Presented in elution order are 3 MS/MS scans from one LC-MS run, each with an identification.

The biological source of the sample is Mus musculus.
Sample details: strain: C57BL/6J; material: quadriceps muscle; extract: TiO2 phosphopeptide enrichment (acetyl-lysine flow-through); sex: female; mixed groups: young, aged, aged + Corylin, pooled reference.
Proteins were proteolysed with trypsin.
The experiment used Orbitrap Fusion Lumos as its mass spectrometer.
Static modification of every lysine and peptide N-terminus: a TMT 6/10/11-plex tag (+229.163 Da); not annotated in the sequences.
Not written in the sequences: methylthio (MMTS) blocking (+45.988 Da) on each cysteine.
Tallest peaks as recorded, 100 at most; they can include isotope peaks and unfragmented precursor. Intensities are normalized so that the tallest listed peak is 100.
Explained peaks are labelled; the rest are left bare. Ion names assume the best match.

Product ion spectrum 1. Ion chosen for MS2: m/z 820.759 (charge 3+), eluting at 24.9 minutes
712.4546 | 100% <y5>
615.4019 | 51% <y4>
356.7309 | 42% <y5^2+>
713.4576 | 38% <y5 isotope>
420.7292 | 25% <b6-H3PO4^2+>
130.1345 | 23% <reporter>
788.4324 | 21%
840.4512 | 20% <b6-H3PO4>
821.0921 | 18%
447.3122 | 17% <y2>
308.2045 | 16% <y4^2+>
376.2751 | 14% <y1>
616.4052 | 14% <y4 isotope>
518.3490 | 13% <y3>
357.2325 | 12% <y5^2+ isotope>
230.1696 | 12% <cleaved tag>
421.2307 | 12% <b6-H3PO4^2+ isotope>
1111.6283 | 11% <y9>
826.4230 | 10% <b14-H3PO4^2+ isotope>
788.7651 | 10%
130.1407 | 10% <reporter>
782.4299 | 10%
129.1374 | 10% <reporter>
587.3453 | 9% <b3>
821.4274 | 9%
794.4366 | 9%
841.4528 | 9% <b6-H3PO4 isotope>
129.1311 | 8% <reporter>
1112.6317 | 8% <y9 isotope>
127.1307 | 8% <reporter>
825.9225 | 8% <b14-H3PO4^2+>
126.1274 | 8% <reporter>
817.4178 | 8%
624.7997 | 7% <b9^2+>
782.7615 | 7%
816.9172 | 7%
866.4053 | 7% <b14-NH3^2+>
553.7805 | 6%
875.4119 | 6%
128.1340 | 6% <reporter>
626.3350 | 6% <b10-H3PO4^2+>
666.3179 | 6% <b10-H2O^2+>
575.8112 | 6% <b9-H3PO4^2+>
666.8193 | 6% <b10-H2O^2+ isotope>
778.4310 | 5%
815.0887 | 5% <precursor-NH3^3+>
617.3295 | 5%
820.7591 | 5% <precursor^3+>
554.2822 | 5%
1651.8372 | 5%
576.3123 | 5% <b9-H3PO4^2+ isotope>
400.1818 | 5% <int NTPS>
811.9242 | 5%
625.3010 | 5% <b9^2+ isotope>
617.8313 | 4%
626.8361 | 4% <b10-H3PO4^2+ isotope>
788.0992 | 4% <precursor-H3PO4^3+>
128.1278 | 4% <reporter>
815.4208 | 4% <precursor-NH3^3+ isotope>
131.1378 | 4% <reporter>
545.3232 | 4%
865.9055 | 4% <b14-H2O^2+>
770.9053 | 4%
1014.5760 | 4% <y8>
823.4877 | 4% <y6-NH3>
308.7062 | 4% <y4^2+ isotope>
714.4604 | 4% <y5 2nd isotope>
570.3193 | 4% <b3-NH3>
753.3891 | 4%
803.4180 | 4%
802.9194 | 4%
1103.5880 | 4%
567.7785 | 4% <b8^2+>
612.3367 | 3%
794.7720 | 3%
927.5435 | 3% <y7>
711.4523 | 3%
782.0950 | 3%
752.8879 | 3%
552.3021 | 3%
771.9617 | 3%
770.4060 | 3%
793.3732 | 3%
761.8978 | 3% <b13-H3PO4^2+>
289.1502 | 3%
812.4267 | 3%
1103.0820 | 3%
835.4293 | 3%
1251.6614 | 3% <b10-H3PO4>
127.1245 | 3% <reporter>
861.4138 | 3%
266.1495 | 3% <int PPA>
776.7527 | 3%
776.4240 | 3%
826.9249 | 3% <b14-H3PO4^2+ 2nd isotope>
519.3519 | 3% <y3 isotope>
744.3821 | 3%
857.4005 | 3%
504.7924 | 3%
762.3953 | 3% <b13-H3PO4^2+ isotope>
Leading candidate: NSRPSS[+79.9663]PVNTPSSQPPAAK
P(correct): 98%

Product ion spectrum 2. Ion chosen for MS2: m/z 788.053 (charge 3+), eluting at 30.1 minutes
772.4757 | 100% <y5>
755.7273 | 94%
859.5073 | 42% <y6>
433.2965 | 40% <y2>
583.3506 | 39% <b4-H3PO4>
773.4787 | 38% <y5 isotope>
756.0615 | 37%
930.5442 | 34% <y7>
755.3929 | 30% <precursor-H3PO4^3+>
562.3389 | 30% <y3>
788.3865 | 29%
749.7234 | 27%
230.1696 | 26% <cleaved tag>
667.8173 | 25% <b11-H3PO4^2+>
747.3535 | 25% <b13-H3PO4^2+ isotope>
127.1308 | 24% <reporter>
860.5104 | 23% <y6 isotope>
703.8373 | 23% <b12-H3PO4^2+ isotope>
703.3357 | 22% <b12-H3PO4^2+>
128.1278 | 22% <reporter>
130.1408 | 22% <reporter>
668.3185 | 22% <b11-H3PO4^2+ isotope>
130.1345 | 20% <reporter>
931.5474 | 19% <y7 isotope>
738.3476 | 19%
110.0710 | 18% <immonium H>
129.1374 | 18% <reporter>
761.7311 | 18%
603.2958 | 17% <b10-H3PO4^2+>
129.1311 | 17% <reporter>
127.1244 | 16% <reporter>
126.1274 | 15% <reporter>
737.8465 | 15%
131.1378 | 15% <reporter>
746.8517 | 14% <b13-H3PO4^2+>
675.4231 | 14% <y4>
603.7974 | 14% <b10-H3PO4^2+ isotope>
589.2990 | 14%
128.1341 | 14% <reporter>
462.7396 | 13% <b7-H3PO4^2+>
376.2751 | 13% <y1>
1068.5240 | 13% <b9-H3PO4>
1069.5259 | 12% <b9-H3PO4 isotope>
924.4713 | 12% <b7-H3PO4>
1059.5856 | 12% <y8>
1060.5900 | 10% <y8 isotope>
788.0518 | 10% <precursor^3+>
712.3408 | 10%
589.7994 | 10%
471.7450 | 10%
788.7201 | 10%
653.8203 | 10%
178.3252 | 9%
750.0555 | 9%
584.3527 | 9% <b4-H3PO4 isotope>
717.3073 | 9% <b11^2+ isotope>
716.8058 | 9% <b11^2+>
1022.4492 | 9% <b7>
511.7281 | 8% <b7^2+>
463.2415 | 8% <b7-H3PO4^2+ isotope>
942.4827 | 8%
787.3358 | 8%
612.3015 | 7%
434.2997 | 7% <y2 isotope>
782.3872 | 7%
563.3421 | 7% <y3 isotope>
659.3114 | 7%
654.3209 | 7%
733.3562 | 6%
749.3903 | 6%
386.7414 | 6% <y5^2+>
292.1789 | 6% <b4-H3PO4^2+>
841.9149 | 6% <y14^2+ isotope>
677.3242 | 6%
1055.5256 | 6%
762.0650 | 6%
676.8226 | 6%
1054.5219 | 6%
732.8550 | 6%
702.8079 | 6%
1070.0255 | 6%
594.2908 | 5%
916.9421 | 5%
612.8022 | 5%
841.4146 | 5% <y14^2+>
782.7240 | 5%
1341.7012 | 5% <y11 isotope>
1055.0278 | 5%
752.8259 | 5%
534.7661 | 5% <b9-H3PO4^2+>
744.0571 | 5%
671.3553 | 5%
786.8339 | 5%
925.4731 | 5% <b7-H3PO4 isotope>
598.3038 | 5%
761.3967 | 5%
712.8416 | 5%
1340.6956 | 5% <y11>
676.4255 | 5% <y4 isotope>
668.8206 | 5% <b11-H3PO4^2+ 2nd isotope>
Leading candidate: ARGS[+79.9663]PEDGSHEASPLEGK
P(correct): 99%

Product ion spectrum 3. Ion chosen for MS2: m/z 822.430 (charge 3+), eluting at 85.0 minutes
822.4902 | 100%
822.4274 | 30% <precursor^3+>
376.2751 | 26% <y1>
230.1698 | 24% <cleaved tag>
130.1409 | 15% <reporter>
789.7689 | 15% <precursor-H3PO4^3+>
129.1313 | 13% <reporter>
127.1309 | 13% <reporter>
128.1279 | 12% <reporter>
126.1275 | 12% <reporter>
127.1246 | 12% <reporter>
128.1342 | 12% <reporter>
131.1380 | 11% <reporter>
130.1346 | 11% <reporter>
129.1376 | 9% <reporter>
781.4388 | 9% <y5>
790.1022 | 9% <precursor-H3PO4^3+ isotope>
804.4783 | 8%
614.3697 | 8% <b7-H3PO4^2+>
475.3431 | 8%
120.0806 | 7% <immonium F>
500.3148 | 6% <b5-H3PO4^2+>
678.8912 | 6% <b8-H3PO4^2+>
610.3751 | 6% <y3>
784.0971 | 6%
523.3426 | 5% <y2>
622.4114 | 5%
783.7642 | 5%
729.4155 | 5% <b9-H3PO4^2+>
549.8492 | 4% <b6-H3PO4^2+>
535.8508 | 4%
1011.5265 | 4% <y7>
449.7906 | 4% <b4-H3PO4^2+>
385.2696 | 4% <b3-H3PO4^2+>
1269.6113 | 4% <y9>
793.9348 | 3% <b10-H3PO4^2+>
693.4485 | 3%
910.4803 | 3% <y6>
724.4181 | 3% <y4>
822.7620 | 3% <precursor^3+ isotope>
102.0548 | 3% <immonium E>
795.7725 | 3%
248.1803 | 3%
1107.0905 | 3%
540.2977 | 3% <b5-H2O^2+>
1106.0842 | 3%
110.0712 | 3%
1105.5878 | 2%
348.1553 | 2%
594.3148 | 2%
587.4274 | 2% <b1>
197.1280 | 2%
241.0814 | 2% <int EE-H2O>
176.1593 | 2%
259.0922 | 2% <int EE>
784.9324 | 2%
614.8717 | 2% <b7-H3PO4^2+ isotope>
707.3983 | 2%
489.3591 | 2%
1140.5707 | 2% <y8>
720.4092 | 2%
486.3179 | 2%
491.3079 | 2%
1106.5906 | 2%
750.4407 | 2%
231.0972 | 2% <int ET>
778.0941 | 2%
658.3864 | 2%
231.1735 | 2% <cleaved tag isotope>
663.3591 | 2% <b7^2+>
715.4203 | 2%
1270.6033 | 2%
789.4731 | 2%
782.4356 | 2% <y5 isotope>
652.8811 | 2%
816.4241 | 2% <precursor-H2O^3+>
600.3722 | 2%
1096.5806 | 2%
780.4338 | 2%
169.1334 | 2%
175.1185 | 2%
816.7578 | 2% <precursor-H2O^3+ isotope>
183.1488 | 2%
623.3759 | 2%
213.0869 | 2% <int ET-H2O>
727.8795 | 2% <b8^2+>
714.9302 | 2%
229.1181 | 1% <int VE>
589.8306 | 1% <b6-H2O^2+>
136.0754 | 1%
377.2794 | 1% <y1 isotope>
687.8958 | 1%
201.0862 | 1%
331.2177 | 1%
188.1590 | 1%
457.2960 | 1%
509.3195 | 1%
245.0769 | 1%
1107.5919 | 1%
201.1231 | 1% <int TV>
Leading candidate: KLS[+79.9663]ETVEETEGNSFK
P(correct): 95%
Lower-ranked matches: KLSET[+79.9663]VEETEGNSFK - 5%
The peaks do not settle the modification site.